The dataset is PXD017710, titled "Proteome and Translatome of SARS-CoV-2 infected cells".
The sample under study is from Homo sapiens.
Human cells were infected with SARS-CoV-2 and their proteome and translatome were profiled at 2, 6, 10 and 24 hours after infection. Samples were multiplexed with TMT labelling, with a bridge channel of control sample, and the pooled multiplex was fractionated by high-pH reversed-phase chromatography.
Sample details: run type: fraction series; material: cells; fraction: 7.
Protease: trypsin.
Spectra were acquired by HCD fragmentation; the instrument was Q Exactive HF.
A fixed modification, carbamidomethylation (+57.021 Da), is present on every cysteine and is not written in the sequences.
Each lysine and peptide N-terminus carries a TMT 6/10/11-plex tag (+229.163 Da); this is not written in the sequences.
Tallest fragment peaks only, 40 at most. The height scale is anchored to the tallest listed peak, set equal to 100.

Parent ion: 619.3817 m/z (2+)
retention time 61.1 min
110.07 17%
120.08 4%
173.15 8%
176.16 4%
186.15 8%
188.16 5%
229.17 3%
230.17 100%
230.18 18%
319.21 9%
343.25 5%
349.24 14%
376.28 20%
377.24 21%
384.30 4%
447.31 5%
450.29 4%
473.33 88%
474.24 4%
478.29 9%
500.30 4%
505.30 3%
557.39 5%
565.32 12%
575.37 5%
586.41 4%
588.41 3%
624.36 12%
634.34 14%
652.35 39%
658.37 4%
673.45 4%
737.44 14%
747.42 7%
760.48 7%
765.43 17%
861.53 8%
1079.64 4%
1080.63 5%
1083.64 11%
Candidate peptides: {"FTSSLPK": "secure, 99%"}
Modifications: only the fixed ones
Formula: C52[13C]8H98N10[15N]2O15
Calculated mass: 1236.7484 Da
Precursor error: +0.4 ppm
Backbone bonds with an ion: 6 of 6
Protein's organism: Homo sapiens
Residues the ladder does not order: none
Annotated peaks:
110.07 17% [?]
120.08 4% [F immonium]
173.15 8% [?]
176.16 4% [?]
186.15 8% [?]
188.16 5% [?]
229.17 3% [?]
230.17 100% [intact tag]
230.18 18% [?]
319.21 9% [?]
343.25 5% [?]
349.24 14% [a1]
376.28 20% [y1]
377.24 21% [b1]
384.30 4% [?]
447.31 5% [?]
450.29 4% [a2]
473.33 88% [y2]
474.24 4% [?]
478.29 9% [b2]
500.30 4% [?]
505.30 3% [?]
557.39 5% [?]
565.32 12% [b3]
575.37 5% [?]
586.41 4% [y3]
588.41 3% [?]
624.36 12% [a4]
634.34 14% [b4-H2O]
652.35 39% [b4]
658.37 4% [?]
673.45 4% [y4]
737.44 14% [a5]
747.42 7% [b5-H2O]
760.48 7% [y5]
765.43 17% [b5]
861.53 8% [y6]
1079.64 4% [?]
1080.63 5% [?]
1083.64 11% [?]